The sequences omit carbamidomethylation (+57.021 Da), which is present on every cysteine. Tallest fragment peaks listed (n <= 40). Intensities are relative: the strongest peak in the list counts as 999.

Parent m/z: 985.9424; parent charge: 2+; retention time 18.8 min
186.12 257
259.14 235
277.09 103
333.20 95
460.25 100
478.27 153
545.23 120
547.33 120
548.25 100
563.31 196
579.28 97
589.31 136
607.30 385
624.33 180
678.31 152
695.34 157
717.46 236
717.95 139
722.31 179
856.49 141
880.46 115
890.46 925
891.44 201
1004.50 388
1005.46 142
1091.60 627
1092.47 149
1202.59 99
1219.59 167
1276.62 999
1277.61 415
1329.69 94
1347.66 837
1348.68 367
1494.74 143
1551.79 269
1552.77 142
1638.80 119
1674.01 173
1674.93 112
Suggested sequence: ANFSGFAGQSNPADETTEK
Probability: 0.99
Modified residues: none
Molecular formula: C83H123N23O33
Error: +2.5 ppm
Explained intensity: 84%
Backbone bonds with an ion: 13 of 18
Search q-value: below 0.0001
Organism: Nitrosopumilus maritimus
Observed mass: 1969.870 Da
Order not shown by the fragments: A1-N2, P12-A13, T16-K19
Interpreted peaks:
186.12  b2
259.14  y2-NH3
333.20  b3
460.25  b5-NH3 or y4-H2O
478.27  y4
589.31  y5-H2O
607.30  y5
624.33  b6
678.31  b7-NH3
695.34  b7
722.31  y6
880.46  b9
890.46  y8
891.44  y8 M+1
1004.50  y9
1005.46  y9 M+1
1091.60  y10
1092.47  y10 M+1
1202.59  y11-NH3
1219.59  y11
1276.62  y12
1277.61  y12 M+1
1329.69  y13-H2O
1347.66  y13
1348.68  y13 M+1
1494.74  y14
1551.79  y15
1552.77  y15 M+1
1638.80  y16

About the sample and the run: The sample is from Nitrosopumilus maritimus SCM1. Sample details: strain: SCM1; material: whole cells; medium: trace metal clean medium with 1 mM ammonia. The digest was prepared with trypsin. The instrument was Orbitrap Fusion. Fragment m/z values are accurate only to about 0.5.